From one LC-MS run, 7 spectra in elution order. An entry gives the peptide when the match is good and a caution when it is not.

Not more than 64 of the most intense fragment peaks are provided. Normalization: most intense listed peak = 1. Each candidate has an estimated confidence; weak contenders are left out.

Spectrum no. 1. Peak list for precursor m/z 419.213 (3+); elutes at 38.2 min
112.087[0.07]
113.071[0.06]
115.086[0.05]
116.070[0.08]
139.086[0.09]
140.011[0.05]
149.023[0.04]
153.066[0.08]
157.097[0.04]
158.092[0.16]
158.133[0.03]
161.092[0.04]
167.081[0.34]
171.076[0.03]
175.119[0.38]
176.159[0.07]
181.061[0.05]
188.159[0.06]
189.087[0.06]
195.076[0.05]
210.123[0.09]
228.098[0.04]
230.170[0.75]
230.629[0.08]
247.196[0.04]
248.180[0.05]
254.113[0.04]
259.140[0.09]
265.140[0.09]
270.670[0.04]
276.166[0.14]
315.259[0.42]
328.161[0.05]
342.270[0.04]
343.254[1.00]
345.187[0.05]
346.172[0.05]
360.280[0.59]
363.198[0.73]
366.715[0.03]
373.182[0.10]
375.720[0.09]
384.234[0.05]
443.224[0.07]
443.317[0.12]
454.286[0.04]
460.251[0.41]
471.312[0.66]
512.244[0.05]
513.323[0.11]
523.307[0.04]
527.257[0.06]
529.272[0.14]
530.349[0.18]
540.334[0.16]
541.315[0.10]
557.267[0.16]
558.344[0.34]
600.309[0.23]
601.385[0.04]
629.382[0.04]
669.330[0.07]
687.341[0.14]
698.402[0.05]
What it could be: {"[+229.1629]-LQSAS[+79.9663]PSTR": "99%"}
Peak assignments:
imm. R-NH3	112.087
y1-NH3	158.092
int. ST-CO	161.092
int. ST-H2O	171.076
y1	175.119
int. ST	189.087
tag ion	230.170
y4++	230.629
y2-NH3	259.140
y5-H3PO4++	265.140
y2	276.166
a1	315.259
b1	343.254
y3-H2O	345.187
y3-NH3	346.172
y3	363.198
y4-NH3	443.224
a2	443.317
b2-NH3	454.286
y4	460.251
b2	471.312
y5-H3PO4	529.272
a3	530.349
b3-H2O	540.334
b3-NH3	541.315
b3	558.344
y6-H3PO4	600.309
a4	601.385
b4	629.382
y7-H3PO4	687.341
b5-H3PO4	698.402

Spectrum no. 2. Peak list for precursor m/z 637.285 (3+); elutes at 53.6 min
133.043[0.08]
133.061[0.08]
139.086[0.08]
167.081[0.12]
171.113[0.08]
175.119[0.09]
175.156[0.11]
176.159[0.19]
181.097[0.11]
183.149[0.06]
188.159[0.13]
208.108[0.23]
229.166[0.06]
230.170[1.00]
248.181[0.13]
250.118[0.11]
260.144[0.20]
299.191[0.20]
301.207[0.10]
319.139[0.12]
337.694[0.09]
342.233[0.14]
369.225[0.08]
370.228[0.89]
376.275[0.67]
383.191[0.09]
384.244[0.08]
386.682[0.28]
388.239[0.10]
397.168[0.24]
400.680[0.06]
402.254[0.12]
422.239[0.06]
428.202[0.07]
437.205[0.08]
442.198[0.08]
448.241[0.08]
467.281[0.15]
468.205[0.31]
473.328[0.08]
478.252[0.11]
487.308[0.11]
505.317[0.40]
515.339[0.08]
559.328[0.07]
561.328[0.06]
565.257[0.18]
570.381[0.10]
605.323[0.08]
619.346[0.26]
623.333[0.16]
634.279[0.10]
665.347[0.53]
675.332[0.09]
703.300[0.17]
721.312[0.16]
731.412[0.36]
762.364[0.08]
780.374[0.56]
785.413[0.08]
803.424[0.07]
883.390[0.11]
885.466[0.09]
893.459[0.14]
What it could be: {"[+229.1629]-S[+79.9663]APSS[+79.9663]PTLDC[+57.0215]EK[+229.1629]": "65%", "[+229.1629]-S[+79.9663]APS[+79.9663]SPTLDC[+57.0215]EK[+229.1629]": "35%"}
Too few site-determining ions to place the modification firmly.
Peak assignments (top candidate):
imm. C(cam)	133.043
tag ion	230.170
b2-H3PO4	370.228
y1	376.275
b1	397.168
b3-H3PO4	467.281
b2	468.205
y2-H2O	487.308
y2	505.317
b3	565.257
b4-H2O	634.279
y3	665.347
b5-H3PO4	721.312
y4-H2O	762.364
y4	780.374
y5	893.459

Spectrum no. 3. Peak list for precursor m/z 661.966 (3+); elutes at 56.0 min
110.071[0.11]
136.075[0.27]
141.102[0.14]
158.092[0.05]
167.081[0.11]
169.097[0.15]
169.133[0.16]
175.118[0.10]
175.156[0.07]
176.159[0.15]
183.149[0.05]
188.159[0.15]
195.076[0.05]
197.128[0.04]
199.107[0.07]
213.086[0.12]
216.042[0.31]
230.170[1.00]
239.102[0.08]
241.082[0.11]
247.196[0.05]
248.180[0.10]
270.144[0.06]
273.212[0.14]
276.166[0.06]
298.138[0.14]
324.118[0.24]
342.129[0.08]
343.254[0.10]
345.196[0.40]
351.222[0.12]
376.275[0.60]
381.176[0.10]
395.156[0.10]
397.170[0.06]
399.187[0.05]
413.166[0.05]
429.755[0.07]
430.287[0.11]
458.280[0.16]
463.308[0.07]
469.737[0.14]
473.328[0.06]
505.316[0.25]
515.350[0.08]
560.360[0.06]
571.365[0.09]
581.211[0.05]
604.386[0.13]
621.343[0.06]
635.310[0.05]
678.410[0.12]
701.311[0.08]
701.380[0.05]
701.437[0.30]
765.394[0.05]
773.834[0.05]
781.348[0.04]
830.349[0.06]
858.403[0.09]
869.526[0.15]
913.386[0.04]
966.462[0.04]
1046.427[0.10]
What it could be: {"[+229.1629]-DIY[+79.9663]ETDY[+79.9663]YRK[+229.1629]": "80%", "[+229.1629]-DIY[+79.9663]ETDYY[+79.9663]RK[+229.1629]": "10%", "[+229.1629]-DIY[+79.9663]ET[+79.9663]DYYRK[+229.1629]": "5%"}
Too few site-determining ions to place the modification firmly.
Peak assignments (top candidate):
imm. Y	136.075
imm. Y(ph)	216.042
tag ion	230.170
b1	345.196
y1	376.275
a2	430.287
b2	458.280
y4++	469.737
y2-NH3	515.350
y3-NH3	678.410
b3	701.311
b4	830.349
b5-H2O	913.386
b6	1046.427

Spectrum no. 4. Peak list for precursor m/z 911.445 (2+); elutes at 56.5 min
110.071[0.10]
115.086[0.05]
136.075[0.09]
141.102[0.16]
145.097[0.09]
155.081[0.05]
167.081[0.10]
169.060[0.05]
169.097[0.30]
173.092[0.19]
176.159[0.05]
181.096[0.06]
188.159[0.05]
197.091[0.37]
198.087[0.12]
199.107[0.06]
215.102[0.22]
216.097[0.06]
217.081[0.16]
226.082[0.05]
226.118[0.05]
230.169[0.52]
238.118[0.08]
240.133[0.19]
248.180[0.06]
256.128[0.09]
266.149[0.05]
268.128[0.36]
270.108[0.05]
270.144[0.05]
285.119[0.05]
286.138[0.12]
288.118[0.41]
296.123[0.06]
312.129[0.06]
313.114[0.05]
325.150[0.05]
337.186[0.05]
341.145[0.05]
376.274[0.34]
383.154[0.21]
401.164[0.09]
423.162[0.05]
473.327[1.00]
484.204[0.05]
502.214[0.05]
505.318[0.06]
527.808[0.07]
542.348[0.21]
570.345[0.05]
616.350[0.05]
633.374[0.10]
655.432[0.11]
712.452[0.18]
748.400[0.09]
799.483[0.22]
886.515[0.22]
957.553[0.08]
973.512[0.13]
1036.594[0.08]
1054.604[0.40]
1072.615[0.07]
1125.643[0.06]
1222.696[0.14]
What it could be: {"[+42.0106]-ATADTPAPASSGLS[+79.9663]PK[+229.1629]": "99%"}
Peak assignments:
int. PA-CO	141.102
int. TA-CO	145.097
int. TA-H2O	155.081
int. PA	169.097
int. TA	173.092
int. TP-H2O	181.096
b2-H2O	197.091
int. TP	199.107
b2	215.102
int. DT	217.081
tag ion	230.169
int. PAS-H2O	238.118
int. APA	240.133
int. PAS	256.128
int. PAP	266.149
b3-H2O	268.128
int. TAD-H2O	270.108
int. TPA	270.144
b3	286.138
int. TAD	288.118
int. PAPA	337.186
y1	376.274
b4-H2O	383.154
b4	401.164
y2	473.327
b5-H2O	484.204
b5	502.214
y9-H3PO4++	527.808
y3-H3PO4	542.348
y4-H3PO4	655.432
y5-H3PO4	712.452
y6-H3PO4	799.483
y7-H3PO4	886.515
y8-H3PO4	957.553
y9-H3PO4	1054.604
y10-H3PO4	1125.643
y11-H3PO4	1222.696

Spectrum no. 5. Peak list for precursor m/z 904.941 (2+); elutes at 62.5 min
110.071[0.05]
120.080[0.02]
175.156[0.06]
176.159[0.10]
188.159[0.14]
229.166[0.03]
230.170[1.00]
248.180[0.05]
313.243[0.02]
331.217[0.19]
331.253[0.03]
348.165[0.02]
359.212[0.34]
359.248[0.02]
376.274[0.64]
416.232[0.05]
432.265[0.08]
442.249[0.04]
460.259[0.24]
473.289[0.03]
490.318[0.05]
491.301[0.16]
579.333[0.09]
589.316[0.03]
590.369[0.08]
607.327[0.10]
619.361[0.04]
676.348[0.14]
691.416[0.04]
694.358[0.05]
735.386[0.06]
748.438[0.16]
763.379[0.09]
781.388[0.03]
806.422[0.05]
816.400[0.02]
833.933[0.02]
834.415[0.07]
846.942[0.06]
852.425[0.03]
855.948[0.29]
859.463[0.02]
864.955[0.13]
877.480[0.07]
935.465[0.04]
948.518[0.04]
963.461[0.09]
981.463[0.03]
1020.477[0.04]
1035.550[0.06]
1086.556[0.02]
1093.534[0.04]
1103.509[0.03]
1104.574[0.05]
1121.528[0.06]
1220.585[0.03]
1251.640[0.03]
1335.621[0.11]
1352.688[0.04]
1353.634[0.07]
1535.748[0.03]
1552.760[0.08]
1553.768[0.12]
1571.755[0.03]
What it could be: {"[+229.1629]-ETFSS[+79.9663]AEGTVDK[+229.1629]": "60%", "[+229.1629]-ETFS[+79.9663]SAEGTVDK[+229.1629]": "40%"}
Too few site-determining ions to place the modification firmly.
Peak assignments (top candidate):
imm. F	120.080
tag ion	230.170
a1	331.217
b1	359.212
y1-NH3	359.248
y1	376.274
a2	432.265
b2-H2O	442.249
b2	460.259
y2-H2O	473.289
y2	491.301
a3	579.333
b3-H2O	589.316
y3	590.369
b3	607.327
b4-H2O	676.348
y4	691.416
b4	694.358
y5	748.438
b5-H3PO4	763.379
b6-H3PO4	834.415
parent-H3PO4++	855.948
y6-H2O	859.463
y6	877.480
y7	948.518
b7-H3PO4	963.461
b8-H3PO4	1020.477
y9-H3PO4	1104.574
b9-H3PO4	1121.528
b10-H3PO4	1220.585
y10-H3PO4	1251.640
b11-H3PO4	1335.621
y11-H3PO4	1352.688

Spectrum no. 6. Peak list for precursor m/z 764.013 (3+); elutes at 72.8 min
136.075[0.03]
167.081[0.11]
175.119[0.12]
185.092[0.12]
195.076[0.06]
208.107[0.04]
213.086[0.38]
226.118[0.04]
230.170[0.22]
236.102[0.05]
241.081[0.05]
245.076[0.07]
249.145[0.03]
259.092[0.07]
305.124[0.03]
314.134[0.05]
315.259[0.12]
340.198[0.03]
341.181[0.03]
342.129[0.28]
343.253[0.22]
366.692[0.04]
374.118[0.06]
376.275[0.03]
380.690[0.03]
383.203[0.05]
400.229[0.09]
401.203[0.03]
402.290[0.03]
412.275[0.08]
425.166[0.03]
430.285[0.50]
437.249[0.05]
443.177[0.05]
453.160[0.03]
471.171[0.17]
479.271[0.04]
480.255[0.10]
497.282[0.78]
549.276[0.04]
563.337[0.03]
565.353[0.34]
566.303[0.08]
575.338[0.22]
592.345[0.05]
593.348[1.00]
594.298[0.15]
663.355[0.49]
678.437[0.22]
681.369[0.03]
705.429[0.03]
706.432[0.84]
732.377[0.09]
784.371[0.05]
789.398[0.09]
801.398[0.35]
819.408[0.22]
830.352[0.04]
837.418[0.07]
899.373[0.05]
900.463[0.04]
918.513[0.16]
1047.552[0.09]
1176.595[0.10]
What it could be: {"[+229.1629]-ISYIPDEEVSS[+79.9663]PS[+79.9663]PPQR": "90%", "[+229.1629]-ISYIPDEEVS[+79.9663]SPS[+79.9663]PPQR": "10%"}
Too few site-determining ions to place the modification firmly.
Peak assignments (top candidate):
imm. Y	136.075
y1	175.119
int. PD-CO	185.092
int. PD	213.086
int. PQ	226.118
tag ion	230.170
int. EE-H2O	241.081
int. DE	245.076
y4++	249.145
int. EE	259.092
a1	315.259
int. PDE	342.129
b1	343.253
int. DEE	374.118
y3-NH3	383.203
y3	400.229
a2	402.290
b2-H2O	412.275
b2	430.285
int. PDEE	471.171
y4-H2O	479.271
y4-NH3	480.255
y4	497.282
a3	565.353
y5-H3PO4	566.303
b3-H2O	575.338
b3	593.348
y6-H3PO4	663.355
a4	678.437
b4	706.432
y7-H3PO4	830.352
b6	918.513
b7	1047.552
b8	1176.595

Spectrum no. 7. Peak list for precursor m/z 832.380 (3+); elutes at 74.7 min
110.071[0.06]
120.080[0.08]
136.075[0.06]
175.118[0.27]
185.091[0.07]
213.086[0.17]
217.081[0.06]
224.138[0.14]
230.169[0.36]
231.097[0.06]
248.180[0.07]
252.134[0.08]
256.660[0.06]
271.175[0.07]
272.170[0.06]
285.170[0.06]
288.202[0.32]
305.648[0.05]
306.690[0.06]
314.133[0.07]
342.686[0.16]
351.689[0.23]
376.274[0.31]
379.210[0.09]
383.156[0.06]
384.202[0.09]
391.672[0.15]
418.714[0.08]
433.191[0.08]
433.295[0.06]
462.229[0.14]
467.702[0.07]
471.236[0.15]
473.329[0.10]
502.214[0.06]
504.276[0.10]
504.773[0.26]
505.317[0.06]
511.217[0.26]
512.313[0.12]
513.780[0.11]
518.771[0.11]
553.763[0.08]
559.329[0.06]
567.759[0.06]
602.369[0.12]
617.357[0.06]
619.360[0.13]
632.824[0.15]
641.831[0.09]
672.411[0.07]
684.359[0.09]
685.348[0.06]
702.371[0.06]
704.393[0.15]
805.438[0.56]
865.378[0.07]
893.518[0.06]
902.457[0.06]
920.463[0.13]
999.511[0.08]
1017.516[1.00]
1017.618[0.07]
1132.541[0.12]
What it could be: {"[+229.1629]-RGS[+79.9663]GDT[+79.9663]SSLIDPDTSLSELR": "90%", "[+229.1629]-RGS[+79.9663]GDTSS[+79.9663]LIDPDTSLSELR": "5%"}
Too few site-determining ions to place the modification firmly.
Peak assignments (top candidate):
y1	175.118
int. DP-CO	185.091
int. DP	213.086
int. DT	217.081
tag ion	230.169
b3-H3PO4++	256.660
y2-NH3	271.175
b4-H3PO4++	285.170
y2	288.202
b3++	305.648
int. PDT	314.133
b5-H3PO4++	342.686
b5-NH3++	383.156
b5++	391.672
b6-H3PO4++	433.191
y4	504.276
b3-H3PO4	512.313
y5	617.357
b5-H3PO4	684.359
y6	704.393
y7	805.438
b6-H3PO4	865.378
y8-H2O	902.457
y8	920.463
y9-H2O	999.511
y9	1017.516
y10	1132.541

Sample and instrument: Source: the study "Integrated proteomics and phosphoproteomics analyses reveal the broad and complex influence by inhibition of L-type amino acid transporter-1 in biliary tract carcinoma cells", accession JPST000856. Source organism: Homo sapiens. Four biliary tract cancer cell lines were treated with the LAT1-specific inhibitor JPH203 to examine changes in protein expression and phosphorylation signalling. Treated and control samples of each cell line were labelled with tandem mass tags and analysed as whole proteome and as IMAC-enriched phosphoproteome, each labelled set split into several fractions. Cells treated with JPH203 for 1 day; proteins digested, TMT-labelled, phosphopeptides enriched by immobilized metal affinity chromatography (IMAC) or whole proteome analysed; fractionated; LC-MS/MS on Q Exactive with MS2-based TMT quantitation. Sample details: strain: KKU-213; material: biliary tract cancer cells; extract: IMAC phosphopeptide enrichment. Cleaved with trypsin. The instrument in this experiment was Q Exactive.